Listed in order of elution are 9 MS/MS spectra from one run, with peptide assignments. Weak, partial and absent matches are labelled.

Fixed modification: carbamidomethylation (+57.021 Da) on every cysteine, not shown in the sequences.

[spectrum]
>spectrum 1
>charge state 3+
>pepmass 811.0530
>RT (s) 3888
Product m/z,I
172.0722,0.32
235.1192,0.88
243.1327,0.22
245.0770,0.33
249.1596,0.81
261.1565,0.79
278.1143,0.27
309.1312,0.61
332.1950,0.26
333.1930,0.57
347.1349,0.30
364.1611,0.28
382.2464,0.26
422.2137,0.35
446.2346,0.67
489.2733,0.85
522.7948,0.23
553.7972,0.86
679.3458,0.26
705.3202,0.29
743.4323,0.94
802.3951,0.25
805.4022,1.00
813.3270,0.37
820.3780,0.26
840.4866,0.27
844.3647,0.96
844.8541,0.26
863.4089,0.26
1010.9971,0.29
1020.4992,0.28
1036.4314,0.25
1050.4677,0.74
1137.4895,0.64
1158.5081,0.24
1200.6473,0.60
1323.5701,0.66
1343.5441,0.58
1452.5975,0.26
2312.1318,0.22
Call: KGITTLEPHEWSTEDCVNANK picked at isotope +2
Reliability: 0.99
Modifications: only the fixed ones; Formula: C103H161N29O37S; Calculated monoisotopic mass: 2428.1329 Da; Matched intensity: 53%; Order taken from the database: K1-E7, T13-E14, D15-V17, N20-K21
Annotation: 805.4022 [b14^2]; 743.4323 [b7]; 235.1192 [internal PH]; 553.7972 [b10^2]; 489.2733 [b9^2]; 261.1565 [y2]; 1050.4677 [y9]; 446.2346 [y4]; 1323.5701 [y11]; 1137.4895 [y10]; 245.0770 [internal ED]; 364.1611 [internal EPH]; 840.4866 [b8]; 332.1950 [y3]; 382.2464 [b4-H2O]; 1452.5975 [y12]; 243.1327 [internal LE]

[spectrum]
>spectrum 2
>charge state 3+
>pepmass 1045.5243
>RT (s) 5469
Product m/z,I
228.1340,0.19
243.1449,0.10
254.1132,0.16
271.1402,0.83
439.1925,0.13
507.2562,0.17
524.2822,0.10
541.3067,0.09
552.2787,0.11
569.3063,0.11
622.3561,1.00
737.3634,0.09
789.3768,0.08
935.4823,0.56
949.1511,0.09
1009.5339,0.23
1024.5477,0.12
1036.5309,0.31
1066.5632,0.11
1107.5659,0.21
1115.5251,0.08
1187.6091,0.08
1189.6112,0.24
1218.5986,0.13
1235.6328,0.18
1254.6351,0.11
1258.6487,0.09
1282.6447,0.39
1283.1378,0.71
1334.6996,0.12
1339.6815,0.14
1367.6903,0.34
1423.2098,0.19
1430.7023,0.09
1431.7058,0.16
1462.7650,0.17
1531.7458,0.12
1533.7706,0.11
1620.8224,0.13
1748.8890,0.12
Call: NGVQGLGESCIGLVQSAGAVQATPTDPYSKK picked at isotope +2
Reliability: 0.99
Modifications: only the fixed ones; Formula: C133H218N38O47S; Calculated monoisotopic mass: 3131.5557 Da; Matched intensity: 85%; Order taken from the database: N1-V3, G5-L6, G7-E8, S9-I11, G12-V14, G18-A19, P24-D26, P27-K31
Annotation: 622.3561 [y5]; 271.1402 [b3]; 1283.1378 [y25^2 iso1]; 935.4823 [y8]; 1282.6447 [y25^2]; 1367.6903 [y27^2]; 1036.5309 [y9]; 1189.6112 [y23^2]; 1009.5339 [y20^2]; 1107.5659 [y10]; 1423.2098 [y28-NH3^2]; 228.1340 [internal VQ]; 1235.6328 [y11]; 1462.7650 [y14]; 1431.7058 [y28^2]; 254.1132 [b3-NH3]; 439.1925 [b5-NH3]; 1620.8224 [y16]; 1218.5986 [y11-NH3]; 1748.8890 [y17]; 1334.6996 [y12]; 569.3063 [b6]; 552.2787 [b6-NH3]; 1533.7706 [y15]; 243.1449 [a3]; 737.3634 [b8-H2O]; 541.3067 [a6]; 1115.5251 [b11]

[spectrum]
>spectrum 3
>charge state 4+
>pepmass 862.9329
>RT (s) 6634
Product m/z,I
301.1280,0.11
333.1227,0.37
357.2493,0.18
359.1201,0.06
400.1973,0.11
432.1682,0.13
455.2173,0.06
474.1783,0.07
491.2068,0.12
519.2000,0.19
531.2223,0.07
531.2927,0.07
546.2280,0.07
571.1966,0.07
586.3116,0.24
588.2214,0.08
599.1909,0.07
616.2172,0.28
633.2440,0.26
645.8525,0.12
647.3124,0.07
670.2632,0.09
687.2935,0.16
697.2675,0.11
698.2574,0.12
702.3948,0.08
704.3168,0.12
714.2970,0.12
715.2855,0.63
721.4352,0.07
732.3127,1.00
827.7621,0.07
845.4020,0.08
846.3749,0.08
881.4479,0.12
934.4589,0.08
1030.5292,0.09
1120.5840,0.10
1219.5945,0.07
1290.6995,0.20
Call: GQYQGLSQDPNSLANLDQDLPNNMIHQVPIK picked at isotope +1
Reliability: 0.55
Close rivals: other, 0.45
Annotation: 1290.6995 [y11]; 357.2493 [y3]; 881.4479 [y15^2]; 645.8525 [y11^2]; 1030.5292 [y18^2]; 702.3948 [y12^2]; 934.4589 [y25^3]; 721.4352 [y6]; 647.3124 [b6]

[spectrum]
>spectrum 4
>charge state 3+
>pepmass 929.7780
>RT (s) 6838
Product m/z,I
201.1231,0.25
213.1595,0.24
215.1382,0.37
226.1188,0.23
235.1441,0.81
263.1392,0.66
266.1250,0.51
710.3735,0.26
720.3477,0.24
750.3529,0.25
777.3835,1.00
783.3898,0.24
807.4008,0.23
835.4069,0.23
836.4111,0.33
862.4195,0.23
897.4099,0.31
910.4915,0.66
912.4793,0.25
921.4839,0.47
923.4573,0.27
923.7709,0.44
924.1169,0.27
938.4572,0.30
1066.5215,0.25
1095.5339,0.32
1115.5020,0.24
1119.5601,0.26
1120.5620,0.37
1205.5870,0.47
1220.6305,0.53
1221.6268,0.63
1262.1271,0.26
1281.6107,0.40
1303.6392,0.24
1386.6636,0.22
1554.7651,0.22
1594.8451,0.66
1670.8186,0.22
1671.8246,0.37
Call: ELSDKFQTTIN(+0.98)DISQQMQDNFKR
Reliability: 0.50
Close rivals: ELSDKFQ(+0.98)TTINDISQQMQDNFKR, 0.10; other, 0.40
Annotation (best match): 923.7709 [prec-H2O^3]; 1281.6107 [y10]; 215.1382 [a2]; 938.4572 [y7]; 924.1169 [prec-NH3^3]; 1066.5215 [y8]; 720.3477 [b6]; 807.4008 [y6]

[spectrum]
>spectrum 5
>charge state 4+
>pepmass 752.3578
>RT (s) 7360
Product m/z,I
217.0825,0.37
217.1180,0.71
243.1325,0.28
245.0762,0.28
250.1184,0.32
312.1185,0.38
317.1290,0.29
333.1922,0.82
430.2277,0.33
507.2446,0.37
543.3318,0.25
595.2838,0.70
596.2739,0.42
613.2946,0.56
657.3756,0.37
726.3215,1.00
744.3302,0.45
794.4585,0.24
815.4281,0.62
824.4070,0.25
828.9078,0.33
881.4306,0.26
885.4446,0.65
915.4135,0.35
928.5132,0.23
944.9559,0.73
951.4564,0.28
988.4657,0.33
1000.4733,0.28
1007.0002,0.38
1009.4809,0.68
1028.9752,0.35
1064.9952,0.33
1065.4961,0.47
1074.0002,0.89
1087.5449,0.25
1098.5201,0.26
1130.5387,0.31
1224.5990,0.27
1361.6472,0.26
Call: QAEVGGAMIEEGANWVHHVTDDNPIWK picked at isotope +3
Reliability: 0.90
Modifications: none; Formula: C132H195N37O42S; Calculated monoisotopic mass: 3002.3981 Da; Matched intensity: 63%; Order taken from the database: Q1-A7, G12-V16, T20-D22, P24-I25, W26-K27
Annotation: 726.3215 [b8-H2O]; 1074.0002 [y18^2]; 333.1922 [y2]; 944.9559 [y16^2]; 595.2838 [b7-H2O]; 1009.4809 [y17^2]; 613.2946 [b7]; 1065.4961 [y18-NH3^2]; 744.3302 [b8]; 596.2739 [b7-NH3]; 312.1185 [b3-NH3]; 217.0825 [internal TD]; 657.3756 [y5]; 988.4657 [y8]; 1064.9952 [y18-H2O^2]; 1130.5387 [y19^2]; 317.1290 [internal GGAM]; 243.1325 [internal IE]; 1000.4733 [y17-H2O^2]; 1224.5990 [y10]; 1361.6472 [y11]; 543.3318 [y4]; 1087.5449 [y9]

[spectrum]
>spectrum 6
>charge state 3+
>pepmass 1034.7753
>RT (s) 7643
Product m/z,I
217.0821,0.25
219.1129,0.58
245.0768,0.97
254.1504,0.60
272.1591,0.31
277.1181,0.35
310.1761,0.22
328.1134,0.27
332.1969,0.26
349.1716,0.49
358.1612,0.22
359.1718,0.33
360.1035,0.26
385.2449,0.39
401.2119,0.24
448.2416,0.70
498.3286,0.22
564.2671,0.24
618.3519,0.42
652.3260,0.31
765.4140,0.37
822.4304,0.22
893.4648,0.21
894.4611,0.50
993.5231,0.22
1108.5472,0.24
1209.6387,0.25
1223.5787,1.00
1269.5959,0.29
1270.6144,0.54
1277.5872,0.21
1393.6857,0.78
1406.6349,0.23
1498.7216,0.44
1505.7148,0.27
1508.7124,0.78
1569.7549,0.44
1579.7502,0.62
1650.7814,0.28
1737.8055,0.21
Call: EDLAALEKDYEEVGADSPDDSVVDEDEF picked at isotope +1
Reliability: 0.60
Close rivals: other, 0.40
Annotation: 245.0768 [b2]; 277.1181 [y2-H2O]; 1505.7148 [b13]; 217.0821 [a2]; 1406.6349 [b12]; 358.1612 [b3]; 1277.5872 [b11]

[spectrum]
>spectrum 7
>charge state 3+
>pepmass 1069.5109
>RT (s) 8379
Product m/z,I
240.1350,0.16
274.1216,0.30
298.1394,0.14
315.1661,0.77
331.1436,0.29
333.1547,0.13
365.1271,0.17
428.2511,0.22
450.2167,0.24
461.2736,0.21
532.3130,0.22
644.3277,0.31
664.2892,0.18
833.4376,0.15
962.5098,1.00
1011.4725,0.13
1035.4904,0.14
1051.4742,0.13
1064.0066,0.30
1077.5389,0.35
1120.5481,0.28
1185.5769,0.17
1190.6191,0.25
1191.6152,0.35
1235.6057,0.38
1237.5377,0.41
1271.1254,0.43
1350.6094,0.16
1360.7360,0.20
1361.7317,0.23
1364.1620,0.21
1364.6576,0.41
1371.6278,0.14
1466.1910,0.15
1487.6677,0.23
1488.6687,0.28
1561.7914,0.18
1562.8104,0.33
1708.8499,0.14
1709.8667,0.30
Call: LCGFWATELGGLNQAVHIWEYDNFAHR picked at isotope +2
Reliability: 0.99
Modifications: only the fixed ones; Formula: C147H206N40O40S; Calculated monoisotopic mass: 3203.5036 Da; Matched intensity: 49%; Order taken from the database: L1-C2, T7-E8, G11-V16, E20-D22, N23-R27
Annotation: 1271.1254 [y22^2]; 1237.5377 [y9]; 1364.6576 [y23^2 iso1]; 1235.6057 [y21^2]; 1077.5389 [b19^2]; 644.3277 [y5]; 274.1216 [b2]; 1064.0066 [y18^2]; 331.1436 [b3]; 1488.6687 [y11 iso1]; 1120.5481 [y19^2]; 1487.6677 [y11]; 1364.1620 [y23^2]; 664.2892 [b5]; 365.1271 [internal CGF]; 1350.6094 [y10]; 1466.1910 [y25^2]; 1035.4904 [y17^2]; 333.1547 [internal NFA]; 1051.4742 [y8]

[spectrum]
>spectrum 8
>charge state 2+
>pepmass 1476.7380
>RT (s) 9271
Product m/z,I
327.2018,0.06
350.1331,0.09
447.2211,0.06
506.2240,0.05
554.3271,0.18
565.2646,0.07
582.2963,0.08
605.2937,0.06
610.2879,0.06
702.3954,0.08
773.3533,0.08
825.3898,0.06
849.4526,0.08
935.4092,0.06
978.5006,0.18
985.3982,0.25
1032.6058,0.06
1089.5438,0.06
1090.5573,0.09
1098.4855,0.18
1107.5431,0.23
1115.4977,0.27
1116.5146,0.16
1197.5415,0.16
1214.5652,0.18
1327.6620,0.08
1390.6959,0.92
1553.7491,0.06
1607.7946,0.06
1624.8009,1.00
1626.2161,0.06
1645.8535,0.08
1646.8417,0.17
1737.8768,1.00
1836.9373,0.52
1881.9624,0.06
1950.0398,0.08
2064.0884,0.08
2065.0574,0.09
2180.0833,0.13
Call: YGEFLYDNLVIFSPSVEEFGGSLNVR picked at isotope +1
Reliability: 0.90
Modifications: none; Formula: C137H199N31O42; Calculated monoisotopic mass: 2950.4389 Da; Matched intensity: 81%; Order taken from the database: Y1-E3, F4-L5, F12-S13, P14-V16, G20-R26
Annotation: 1737.8768 [y16]; 1624.8009 [y15]; 1390.6959 [y13]; 1836.9373 [y17]; 1115.4977 [b9]; 985.3982 [b8-NH3]; 1107.5431 [y10]; 978.5006 [y9]; 1214.5652 [b10]; 1098.4855 [b9-NH3]; 1197.5415 [b10-NH3]; 350.1331 [b3]; 849.4526 [y8]; 582.2963 [a5]; 702.3954 [y7]; 1327.6620 [b11]; 1950.0398 [y18]; 2064.0884 [y19]; 773.3533 [b6]; 1607.7946 [y15-NH3]; 1089.5438 [y10-H2O]; 327.2018 [internal NLV]; 610.2879 [b5]; 447.2211 [internal GEFL]; 506.2240 [internal LYDN]

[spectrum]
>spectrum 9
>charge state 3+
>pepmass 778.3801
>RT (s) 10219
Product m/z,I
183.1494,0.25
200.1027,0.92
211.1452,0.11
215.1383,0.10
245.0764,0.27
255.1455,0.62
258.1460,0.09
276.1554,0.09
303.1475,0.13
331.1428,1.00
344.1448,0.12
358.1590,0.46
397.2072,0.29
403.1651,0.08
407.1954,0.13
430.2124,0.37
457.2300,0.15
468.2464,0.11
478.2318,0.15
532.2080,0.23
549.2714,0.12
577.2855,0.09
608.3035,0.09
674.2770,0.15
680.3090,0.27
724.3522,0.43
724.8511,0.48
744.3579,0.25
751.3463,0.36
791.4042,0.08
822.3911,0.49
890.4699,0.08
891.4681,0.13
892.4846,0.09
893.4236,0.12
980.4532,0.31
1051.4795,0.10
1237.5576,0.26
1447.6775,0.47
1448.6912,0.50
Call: (+43.01)-VGMVDEIVPLGEASAAAMAAMEK
Reliability: 0.90
Modifications: carbamylation on the N-terminus; Formula: C98H165N25O34S3; Calculated monoisotopic mass: 2332.1113 Da; Precursor error: +3.1 ppm; Matched intensity: 83%; Order taken from the database: V1-G2, D5-E6, I7-V8, P9-L10, G11-E12, E22-K23
Annotation: 331.1428 [b3]; 200.1027 [b2]; 1448.6912 [y15 iso1]; 822.3911 [y8]; 724.8511 [y15^2 iso1]; 1447.6775 [y15]; 358.1590 [internal DEI]; 724.3522 [y15^2]; 430.2124 [b4]; 751.3463 [y7]; 980.4532 [y10]; 397.2072 [internal PLGE]; 245.0764 [internal DE]; 680.3090 [y6]; 1237.5576 [y13]; 183.1494 [internal PL-CO]; 674.2770 [b6]; 478.2318 [y4]; 457.2300 [internal VDEI]; 303.1475 [a3]; 407.1954 [y3]; 549.2714 [y5]; 893.4236 [y9]; 344.1448 [internal VDE]; 211.1452 [internal PL]; 468.2464 [internal PLGEA]; 1051.4795 [y11]; 276.1554 [y2]; 258.1460 [y2-H2O]; 403.1651 [internal GMVD]

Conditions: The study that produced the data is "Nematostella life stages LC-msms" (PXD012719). Organism of origin: Nematostella vectensis. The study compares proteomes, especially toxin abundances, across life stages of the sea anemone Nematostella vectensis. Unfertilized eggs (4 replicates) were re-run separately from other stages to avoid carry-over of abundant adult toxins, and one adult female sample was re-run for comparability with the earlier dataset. enzyme=trypsin. MS2 spectra: HCD, acquired on Q Exactive.